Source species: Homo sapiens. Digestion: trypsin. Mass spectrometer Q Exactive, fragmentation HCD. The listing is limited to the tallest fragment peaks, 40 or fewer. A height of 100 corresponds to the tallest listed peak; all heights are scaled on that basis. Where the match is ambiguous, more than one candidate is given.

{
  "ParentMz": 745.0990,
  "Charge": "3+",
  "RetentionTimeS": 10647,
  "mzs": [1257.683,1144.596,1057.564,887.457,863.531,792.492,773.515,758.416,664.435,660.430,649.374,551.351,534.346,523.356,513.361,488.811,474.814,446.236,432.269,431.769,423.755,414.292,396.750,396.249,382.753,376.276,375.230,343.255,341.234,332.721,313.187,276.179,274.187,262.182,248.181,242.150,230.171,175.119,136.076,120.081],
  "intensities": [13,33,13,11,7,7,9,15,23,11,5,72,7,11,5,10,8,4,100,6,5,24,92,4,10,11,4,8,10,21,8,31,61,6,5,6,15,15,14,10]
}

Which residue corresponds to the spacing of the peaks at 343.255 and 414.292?
The difference is 71.037, which corresponds to alanine (A), residue mass 71.037.

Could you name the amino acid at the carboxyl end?
Arginine, symbol R.

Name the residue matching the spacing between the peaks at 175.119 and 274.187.
The residue matching the gap of 99.068 is valine (V), residue mass 99.068.

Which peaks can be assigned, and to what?
y1+ 175.119; tag ion 230.171; int(IQ) 242.150; y2+ 274.187; b3++ 276.179; int(IQA) 313.187; b4++ 332.721; b1+ 343.255; b5++ 396.750; b2+ 414.292; b6-NH3++ 423.755; b6++ 432.269; y4+ 446.236; b7++ 488.811; a3+ 523.356; b3+ 551.351; b4+ 664.435; y7+ 758.416; b5+ 792.492; b6+ 863.531; y8+ 887.457; y10+ 1057.564; y11+ 1144.596; y12+ 1257.683

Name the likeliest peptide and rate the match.
[+229.1629]-LAHIQALISGIEAQLGDVR
Chance of being right: 99%

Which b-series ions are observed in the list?
b1, b2, b3, b4, b5, b6 and b7.